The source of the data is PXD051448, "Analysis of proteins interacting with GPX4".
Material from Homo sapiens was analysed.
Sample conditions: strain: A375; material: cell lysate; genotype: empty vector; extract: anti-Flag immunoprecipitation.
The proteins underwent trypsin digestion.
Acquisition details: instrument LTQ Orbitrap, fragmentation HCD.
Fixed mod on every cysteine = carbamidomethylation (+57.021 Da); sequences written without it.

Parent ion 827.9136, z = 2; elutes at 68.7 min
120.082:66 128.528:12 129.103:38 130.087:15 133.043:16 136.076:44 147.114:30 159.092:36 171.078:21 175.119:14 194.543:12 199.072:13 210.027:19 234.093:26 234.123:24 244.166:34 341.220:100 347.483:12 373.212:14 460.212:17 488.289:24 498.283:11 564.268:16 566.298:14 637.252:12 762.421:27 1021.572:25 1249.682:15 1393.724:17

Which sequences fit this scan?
{"CTGSEVSSVFIFPPK": "99%"}

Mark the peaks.
120.082: immonium F
129.103: y1-H2O
130.087: y1-NH3
133.043: a1
147.114: y1
234.093: a2
244.166: y2
341.220: y3
488.289: y4
1021.572: y9
1249.682: y11
1393.724: y13

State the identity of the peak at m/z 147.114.
You are looking at y1 at m/z 147.114, which corresponds to the last residue (K), charge 1+.

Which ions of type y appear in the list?
y1, y2, y3, y4, y9, y11 and y13.